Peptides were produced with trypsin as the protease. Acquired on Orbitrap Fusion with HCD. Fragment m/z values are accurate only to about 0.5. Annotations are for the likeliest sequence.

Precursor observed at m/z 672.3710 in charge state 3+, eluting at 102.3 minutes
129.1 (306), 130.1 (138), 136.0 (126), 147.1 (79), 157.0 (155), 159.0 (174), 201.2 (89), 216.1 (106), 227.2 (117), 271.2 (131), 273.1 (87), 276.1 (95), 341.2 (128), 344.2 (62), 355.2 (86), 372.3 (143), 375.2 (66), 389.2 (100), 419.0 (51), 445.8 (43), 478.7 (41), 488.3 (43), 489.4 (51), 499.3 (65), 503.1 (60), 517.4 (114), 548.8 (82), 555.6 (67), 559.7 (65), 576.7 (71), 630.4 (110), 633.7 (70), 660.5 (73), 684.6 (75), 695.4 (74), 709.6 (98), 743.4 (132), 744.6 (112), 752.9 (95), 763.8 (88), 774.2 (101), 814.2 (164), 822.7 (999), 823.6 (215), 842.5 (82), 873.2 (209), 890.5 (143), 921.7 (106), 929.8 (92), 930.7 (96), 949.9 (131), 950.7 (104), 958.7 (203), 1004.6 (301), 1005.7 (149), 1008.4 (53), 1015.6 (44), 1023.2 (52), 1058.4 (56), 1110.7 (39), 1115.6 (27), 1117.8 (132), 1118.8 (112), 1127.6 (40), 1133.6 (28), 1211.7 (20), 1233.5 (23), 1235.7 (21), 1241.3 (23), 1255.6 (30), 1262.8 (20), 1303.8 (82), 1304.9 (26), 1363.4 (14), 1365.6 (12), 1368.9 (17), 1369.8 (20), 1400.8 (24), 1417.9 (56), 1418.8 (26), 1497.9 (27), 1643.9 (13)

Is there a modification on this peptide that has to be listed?
None to report.

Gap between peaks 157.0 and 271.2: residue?
The difference is 114.2, which corresponds to asparagine (N), residue mass 114.0.

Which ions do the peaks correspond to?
[(129.1, "a2 or y1-H2O"), (136.0, "b3^2+"), (147.1, "y1"), (157.0, "b2"), (159.0, "immonium W"), (271.2, "b3"), (276.1, "y2"), (344.2, "a4"), (355.2, "b4-NH3"), (372.3, "b4 or y3-NH3"), (389.2, "y3"), (445.8, "y7^2+"), (499.3, "y4-H2O"), (503.1, "y8^2+"), (517.4, "y4"), (548.8, "y13^3+"), (559.7, "y9^2+"), (630.4, "y5"), (684.6, "b12-H2O^2+"), (695.4, "b7-NH3"), (709.6, "y11^2+"), (743.4, "y6"), (774.2, "y12^2+"), (814.2, "b14^2+"), (822.7, "y13^2+"), (873.2, "y14^2+"), (890.5, "y7"), (929.8, "y15^2+"), (958.7, "y16^2+"), (1004.6, "y8"), (1005.7, "y8 isotope"), (1117.8, "y9"), (1118.8, "y9 isotope"), (1255.6, "b11-NH3"), (1303.8, "y10"), (1304.9, "y10 isotope"), (1400.8, "y11-NH3"), (1417.9, "y11"), (1418.8, "y11 isotope"), (1643.9, "y13")]

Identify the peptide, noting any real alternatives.
VGNTPENWLNFLLKLEK (0.99)

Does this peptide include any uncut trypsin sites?
Number missed: 1, directly after K14.